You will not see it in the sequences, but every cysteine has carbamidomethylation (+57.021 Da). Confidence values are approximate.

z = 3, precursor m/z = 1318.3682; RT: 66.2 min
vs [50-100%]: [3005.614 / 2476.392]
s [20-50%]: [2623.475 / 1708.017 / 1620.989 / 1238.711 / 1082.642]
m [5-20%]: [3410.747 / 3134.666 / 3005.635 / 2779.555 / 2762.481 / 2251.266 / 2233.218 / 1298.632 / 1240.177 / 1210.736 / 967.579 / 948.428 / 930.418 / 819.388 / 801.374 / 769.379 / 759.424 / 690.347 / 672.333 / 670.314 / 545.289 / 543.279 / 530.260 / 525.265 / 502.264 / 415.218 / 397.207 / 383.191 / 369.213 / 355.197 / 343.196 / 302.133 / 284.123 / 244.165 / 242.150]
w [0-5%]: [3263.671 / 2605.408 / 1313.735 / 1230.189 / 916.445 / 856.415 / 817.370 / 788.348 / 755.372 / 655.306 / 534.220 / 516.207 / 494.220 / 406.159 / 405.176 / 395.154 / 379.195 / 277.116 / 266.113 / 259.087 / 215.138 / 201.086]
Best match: EATLQFEEPEGVFPGASSAAQVSPVTIKPLITLTAEPK
P(correct): 0.90
Modifications: none; Elemental formula: C179H286N42O58; Error: +2.7 ppm; Intensity explained: 68%; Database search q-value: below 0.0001; Protein match: Titin (Ttn, A2ASS6); Organism: Mus musculus
Matched peaks: 244.165: y2, 545.289: y5, 759.424: y7, 1082.642: y10, 1210.736: y11, 1620.989: y15, 1708.017: y16, 2251.266: y22, 2476.392: y25, 1238.711: y25++, 2623.475: y26, 2779.555: y28, 3005.635: y30, 3134.666: y31, 201.086: b2, 302.133: b3, 415.218: b4, 543.279: b5, 690.347: b6, 819.388: b7, 948.428: b8, 355.197: y3-H2O, 967.579: y9-H2O, 1230.189: y25-NH3++, 284.123: b3-H2O, 397.207: b4-H2O, 525.265: b5-H2O, 672.333: b6-H2O, 801.374: b7-H2O, 930.418: b8-H2O, 215.138: internal-TL, 242.150: internal-LQ, 277.116: internal-FE, 343.196: internal-TLQ, 383.191: internal-PEGV, 405.176: internal-QFE, 406.159: internal-FEE, 530.260: internal-PEGVF, 534.220: internal-QFEE

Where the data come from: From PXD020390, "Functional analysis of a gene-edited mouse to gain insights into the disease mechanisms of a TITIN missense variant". The sample material stems from Mus musculus. Heart proteins fractionated into myofilament and cytoplasmic fractions; digestion on S-Trap 96-well plates following the manufacturer's protocol; LC-MS/MS on a Q Exactive. Experimental condition: material: heart. Proteins were digested with trypsin. Instrument: Q Exactive.